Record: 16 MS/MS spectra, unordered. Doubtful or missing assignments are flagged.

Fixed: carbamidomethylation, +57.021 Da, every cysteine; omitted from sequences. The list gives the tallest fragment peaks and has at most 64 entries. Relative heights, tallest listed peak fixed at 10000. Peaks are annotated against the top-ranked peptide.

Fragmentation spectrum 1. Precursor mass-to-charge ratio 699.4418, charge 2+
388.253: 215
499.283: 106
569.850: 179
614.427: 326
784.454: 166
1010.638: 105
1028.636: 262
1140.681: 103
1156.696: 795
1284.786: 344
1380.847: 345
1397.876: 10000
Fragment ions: 388.253 = y3, 614.427 = y5, 1028.636 = y8, 1156.696 = y9, 1284.786 = y10, 499.283 = b4, 784.454 = b6, 1010.638 = b8, 569.850 = b9²⁺, 1397.876 = precursor
Assignment: LKQEAK(+86.04)LLQLK
Certainty: 85%

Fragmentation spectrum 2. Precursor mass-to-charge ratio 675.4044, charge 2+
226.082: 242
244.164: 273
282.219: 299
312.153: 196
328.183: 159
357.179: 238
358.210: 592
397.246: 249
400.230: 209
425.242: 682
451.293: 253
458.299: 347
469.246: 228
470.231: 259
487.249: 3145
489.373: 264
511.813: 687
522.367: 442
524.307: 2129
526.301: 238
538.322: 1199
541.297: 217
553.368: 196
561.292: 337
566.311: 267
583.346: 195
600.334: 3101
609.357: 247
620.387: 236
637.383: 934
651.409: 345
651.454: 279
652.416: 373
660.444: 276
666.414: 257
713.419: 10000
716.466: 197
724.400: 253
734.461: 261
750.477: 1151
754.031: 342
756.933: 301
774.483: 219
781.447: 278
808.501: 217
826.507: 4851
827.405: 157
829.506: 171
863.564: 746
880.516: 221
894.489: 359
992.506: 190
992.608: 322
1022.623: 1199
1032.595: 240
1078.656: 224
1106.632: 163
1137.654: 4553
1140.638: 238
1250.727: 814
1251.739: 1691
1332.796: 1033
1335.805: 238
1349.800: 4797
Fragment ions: none
Assignment: no confident match

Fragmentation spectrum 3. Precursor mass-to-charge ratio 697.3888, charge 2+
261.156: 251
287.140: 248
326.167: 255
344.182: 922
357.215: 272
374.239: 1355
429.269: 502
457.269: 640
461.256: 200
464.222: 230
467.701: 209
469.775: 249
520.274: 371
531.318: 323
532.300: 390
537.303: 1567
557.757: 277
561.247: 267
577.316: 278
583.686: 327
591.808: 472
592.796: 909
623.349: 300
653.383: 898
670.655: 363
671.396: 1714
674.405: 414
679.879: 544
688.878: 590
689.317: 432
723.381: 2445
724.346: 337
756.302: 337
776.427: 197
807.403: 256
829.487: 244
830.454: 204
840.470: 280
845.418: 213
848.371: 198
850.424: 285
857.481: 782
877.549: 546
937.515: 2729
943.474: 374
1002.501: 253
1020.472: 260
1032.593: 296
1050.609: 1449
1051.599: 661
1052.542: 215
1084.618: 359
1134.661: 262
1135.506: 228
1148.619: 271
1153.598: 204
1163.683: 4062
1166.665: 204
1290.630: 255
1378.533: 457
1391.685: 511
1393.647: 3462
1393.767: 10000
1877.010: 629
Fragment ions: 261.156 = y2, 374.239 = y3, 537.303 = y4, 723.381 = y5, 937.515 = y6, 1050.609 = y7, 1163.683 = y8, 344.182 = b3, 457.269 = b4, 671.396 = b5, 857.481 = b6, 357.215 = y3-NH3, 520.274 = y4-NH3, 326.167 = b3-H2O, 653.383 = b5-H2O, 429.269 = a4, 829.487 = a6, 688.878 = precursor-NH3²⁺, 1393.767 = precursor
Assignment: TEILK(+86.04)WYLNK
Certainty: 90%

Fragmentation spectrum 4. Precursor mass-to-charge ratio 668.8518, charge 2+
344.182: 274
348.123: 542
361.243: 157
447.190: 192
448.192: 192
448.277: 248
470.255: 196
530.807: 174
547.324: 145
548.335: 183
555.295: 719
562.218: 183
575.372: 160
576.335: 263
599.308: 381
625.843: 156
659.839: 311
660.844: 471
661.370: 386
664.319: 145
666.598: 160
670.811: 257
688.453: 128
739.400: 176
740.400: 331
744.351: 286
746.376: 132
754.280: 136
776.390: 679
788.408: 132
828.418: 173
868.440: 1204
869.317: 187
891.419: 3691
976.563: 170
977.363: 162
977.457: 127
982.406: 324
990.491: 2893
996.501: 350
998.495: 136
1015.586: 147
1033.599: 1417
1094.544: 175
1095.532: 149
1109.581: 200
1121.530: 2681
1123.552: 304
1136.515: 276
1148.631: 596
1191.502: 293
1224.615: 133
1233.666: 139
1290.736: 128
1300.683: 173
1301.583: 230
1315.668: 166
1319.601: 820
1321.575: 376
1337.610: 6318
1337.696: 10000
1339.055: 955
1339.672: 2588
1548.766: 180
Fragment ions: 361.243 = y3, 575.372 = y4, 688.453 = y5, 1033.599 = y8, 1148.631 = y9, 1015.586 = y8-H2O, 659.839 = precursor-H2O²⁺
Assignment: STDPTM(+15.99)IK(+86.04)TLK
Certainty: 35%

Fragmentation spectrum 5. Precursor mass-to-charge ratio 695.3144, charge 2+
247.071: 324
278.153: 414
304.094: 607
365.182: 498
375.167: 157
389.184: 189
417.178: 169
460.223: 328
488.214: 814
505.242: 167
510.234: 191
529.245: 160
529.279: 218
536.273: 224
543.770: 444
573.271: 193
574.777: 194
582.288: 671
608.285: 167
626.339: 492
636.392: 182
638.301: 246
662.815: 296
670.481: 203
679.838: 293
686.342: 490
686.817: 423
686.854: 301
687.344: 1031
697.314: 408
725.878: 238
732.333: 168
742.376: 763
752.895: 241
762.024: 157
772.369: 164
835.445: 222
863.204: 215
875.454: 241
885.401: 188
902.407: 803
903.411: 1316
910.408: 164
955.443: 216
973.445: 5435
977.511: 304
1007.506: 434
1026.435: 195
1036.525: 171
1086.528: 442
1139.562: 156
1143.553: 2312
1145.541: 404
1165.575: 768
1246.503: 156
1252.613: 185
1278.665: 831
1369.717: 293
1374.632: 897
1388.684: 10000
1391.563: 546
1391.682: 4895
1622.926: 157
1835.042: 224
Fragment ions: 278.153 = y2, 365.182 = y3, 742.376 = y5, 902.407 = y6, 973.445 = y7, 1086.528 = y8, 543.770 = y8²⁺, 1143.553 = y9, 247.071 = b2, 304.094 = b3, 417.178 = b4, 488.214 = b5, 510.234 = y4-H2O, 389.184 = a4, 460.223 = a5
Assignment: DMGLACK(+86.04)YSMK
Certainty: 90%

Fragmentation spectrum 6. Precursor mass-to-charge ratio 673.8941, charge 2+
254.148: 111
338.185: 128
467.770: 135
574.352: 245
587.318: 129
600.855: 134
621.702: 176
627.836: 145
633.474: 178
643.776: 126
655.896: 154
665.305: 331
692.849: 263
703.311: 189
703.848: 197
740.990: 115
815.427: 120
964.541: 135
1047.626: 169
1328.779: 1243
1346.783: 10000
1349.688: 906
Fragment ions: 467.770 = y7²⁺, 1047.626 = y8, 964.541 = b8, 600.855 = y10-NH3²⁺, 1346.783 = precursor
Assignment: EAVIK(+86.04)HSLVHK
Certainty: 30%

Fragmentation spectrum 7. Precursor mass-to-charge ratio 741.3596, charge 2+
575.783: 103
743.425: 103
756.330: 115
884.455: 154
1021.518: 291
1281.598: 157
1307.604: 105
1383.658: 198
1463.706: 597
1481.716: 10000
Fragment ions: 884.455 = y8, 1021.518 = y9, 575.783 = y10²⁺, 1281.598 = y11, 756.330 = b7, 1481.716 = precursor
Assignment: VTMEHSAK(+72.02)GNAHK
Certainty: 35%

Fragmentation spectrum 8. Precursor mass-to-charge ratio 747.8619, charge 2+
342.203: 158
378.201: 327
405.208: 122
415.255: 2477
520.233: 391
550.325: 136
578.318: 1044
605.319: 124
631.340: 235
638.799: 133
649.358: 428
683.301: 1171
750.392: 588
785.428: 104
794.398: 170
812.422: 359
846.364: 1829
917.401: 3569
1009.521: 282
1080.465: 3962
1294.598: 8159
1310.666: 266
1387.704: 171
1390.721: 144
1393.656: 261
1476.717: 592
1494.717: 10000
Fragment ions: 405.208 = y3, 520.233 = y4, 683.301 = y5, 846.364 = y6, 917.401 = y7, 1080.465 = y8, 1294.598 = y9, 1393.656 = y10, 415.255 = b3, 578.318 = b4, 649.358 = b5, 812.422 = b6, 638.799 = y9-H2O²⁺, 631.340 = b5-H2O, 550.325 = a4, 1494.717 = precursor, 378.201 = int K(+86.04)Y
Assignment: TVK(+86.04)YAYYDTER
Certainty: 90%

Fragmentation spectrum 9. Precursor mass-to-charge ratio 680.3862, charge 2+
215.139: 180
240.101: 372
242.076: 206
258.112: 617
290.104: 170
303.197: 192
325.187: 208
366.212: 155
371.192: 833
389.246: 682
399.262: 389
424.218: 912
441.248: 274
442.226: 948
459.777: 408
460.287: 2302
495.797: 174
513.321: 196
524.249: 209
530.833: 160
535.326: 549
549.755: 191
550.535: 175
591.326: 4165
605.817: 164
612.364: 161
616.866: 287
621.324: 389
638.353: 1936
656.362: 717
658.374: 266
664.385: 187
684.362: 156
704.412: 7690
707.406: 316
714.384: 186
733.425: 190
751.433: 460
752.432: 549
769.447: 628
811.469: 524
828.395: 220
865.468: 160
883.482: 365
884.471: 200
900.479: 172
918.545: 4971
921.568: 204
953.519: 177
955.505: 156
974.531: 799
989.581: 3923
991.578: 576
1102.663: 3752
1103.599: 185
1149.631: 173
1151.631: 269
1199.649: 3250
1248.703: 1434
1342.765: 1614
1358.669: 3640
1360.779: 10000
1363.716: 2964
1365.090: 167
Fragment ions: 389.246 = y3, 460.287 = y4, 591.326 = y5, 704.412 = y6, 918.545 = y7, 459.777 = y7²⁺, 989.581 = y8, 1102.663 = y9, 258.112 = b2, 371.192 = b3, 442.226 = b4, 656.362 = b5, 769.447 = b6, 900.479 = b7, 240.101 = b2-H2O, 424.218 = b4-H2O, 638.353 = b5-H2O, 751.433 = b6-H2O, 953.519 = b8-H2O, 215.139 = int TL, 399.262 = int LAK(+86.04)
Assignment: EQLAK(+86.04)LMATLR
Certainty: 90%

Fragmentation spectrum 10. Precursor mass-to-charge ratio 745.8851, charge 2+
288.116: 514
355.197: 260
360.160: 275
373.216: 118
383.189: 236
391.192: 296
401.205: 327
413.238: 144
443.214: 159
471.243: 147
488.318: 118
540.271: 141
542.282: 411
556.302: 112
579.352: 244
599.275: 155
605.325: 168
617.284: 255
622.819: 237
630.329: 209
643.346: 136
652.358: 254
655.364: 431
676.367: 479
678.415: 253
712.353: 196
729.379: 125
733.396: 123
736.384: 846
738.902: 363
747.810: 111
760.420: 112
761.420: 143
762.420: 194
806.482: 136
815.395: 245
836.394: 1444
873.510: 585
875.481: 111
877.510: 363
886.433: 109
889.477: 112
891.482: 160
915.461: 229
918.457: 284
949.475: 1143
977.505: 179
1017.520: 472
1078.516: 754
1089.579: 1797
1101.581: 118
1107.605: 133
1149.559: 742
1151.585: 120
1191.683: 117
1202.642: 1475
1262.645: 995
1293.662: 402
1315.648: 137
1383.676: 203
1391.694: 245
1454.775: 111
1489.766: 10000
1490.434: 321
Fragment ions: 391.192 = y3, 605.325 = y4, 676.367 = y5, 836.394 = y6, 949.475 = y7, 1078.516 = y8, 1149.559 = y9, 1262.645 = y10, 1391.694 = y11, 413.238 = b4, 542.282 = b5, 655.364 = b6, 815.395 = b7, 886.433 = b8, 622.819 = y10-H2O²⁺, 443.214 = int ELAE
Assignment: VELAEICAK(+86.04)SER
Certainty: 90%

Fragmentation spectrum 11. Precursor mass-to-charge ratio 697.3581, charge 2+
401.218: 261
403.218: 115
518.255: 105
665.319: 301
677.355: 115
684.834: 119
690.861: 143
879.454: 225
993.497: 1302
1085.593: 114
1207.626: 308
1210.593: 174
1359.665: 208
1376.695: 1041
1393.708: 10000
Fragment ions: 518.255 = y4, 665.319 = y5, 879.454 = y7, 993.497 = y8, 1207.626 = y9, 401.218 = b2, 1393.708 = precursor
Assignment: WK(+86.04)NTLFIDDR
Certainty: 90%

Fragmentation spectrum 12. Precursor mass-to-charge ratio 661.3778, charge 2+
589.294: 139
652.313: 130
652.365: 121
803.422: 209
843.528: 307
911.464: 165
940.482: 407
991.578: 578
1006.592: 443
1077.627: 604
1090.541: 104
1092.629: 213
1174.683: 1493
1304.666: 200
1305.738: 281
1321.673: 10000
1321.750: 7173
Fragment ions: 843.528 = y6, 1006.592 = y7, 1077.627 = y8, 1174.683 = y9, 652.365 = precursor-H2O²⁺, 1321.750 = precursor
Assignment: FPAYEK(+86.04)VLLR
Certainty: 35%

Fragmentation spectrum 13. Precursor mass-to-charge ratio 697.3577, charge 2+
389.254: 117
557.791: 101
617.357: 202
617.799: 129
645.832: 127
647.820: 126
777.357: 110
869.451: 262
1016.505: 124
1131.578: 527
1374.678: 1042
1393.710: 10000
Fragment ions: 389.254 = y2, 617.357 = y4, 869.451 = y6, 1131.578 = y8, 647.820 = y9²⁺, 777.357 = b6, 1393.710 = precursor
Assignment: VYYVDHVEK(+86.04)R
Certainty: 40%

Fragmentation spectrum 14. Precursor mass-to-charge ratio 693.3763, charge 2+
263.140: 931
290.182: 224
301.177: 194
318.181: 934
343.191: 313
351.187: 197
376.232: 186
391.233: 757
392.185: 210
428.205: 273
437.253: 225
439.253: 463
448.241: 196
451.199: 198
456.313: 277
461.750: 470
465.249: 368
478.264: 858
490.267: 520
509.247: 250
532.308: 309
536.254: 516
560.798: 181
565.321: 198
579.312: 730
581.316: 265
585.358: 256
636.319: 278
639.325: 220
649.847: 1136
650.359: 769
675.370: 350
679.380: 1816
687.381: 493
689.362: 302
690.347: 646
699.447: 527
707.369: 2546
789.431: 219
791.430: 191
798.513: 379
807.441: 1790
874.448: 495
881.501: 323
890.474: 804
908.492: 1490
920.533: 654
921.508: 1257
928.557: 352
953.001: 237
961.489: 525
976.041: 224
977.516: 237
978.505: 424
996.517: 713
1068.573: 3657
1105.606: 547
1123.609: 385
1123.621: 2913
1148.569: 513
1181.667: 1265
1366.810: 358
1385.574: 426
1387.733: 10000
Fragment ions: 263.140 = y2, 391.233 = y3, 478.264 = y4, 579.312 = y5, 707.369 = y6, 921.508 = y7, 1068.573 = y8, 1181.667 = y9, 318.181 = b3, 465.249 = b4, 679.380 = b5, 807.441 = b6, 908.492 = b7, 1123.609 = b9, 689.362 = y6-H2O, 690.347 = y6-NH3, 789.431 = b6-H2O, 890.474 = b7-H2O, 977.516 = b8-H2O, 978.505 = b8-NH3, 1105.606 = b9-H2O, 290.182 = a3, 437.253 = a4, 490.267 = int FK(+86.04)Q
Assignment: GFIFK(+86.04)QTSKPF
Certainty: 90%

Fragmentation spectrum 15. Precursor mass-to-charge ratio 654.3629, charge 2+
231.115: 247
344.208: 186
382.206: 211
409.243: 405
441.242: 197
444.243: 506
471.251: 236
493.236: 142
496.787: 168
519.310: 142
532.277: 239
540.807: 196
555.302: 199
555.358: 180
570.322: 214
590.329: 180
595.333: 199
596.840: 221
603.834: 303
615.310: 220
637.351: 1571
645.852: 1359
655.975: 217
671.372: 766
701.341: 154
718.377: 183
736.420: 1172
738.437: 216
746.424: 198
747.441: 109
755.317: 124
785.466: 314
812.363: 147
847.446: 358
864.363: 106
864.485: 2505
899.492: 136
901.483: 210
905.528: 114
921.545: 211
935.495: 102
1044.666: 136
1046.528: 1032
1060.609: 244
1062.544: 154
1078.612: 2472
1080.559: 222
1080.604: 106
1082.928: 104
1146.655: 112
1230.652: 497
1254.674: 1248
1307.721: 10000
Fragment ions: 409.243 = y3, 637.351 = y5, 736.420 = y6, 864.485 = y7, 1078.612 = y8, 603.834 = y9²⁺, 444.243 = b3, 671.372 = b5, 899.492 = b7, 1062.544 = b8, 847.446 = y7-NH3, 1060.609 = y8-H2O, 595.333 = y9-NH3²⁺, 441.242 = b7-H2O²⁺, 645.852 = precursor-NH3²⁺, 1307.721 = precursor, 471.251 = int QK(+86.04)Q, 570.322 = int QK(+86.04)QV
Assignment: TQK(+86.04)QVLDYVK
Certainty: 90%

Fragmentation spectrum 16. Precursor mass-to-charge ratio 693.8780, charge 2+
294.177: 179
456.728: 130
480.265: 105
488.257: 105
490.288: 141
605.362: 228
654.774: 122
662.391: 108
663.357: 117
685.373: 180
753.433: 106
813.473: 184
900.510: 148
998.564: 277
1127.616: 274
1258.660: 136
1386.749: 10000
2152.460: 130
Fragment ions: 294.177 = y2, 605.362 = y4, 998.564 = y7, 1127.616 = y8, 1258.660 = y9, 488.257 = b4, 685.373 = precursor-NH3²⁺, 1386.749 = precursor
Assignment: KMEVFFPK(+86.04)FK
Certainty: 35%

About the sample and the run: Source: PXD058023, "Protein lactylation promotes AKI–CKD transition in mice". Sample organism: Mus musculus. Digest: trypsin. Instrument | timsTOF Pro. Processing: isotope clusters collapsed and converted to charge 1; other peaks left as measured.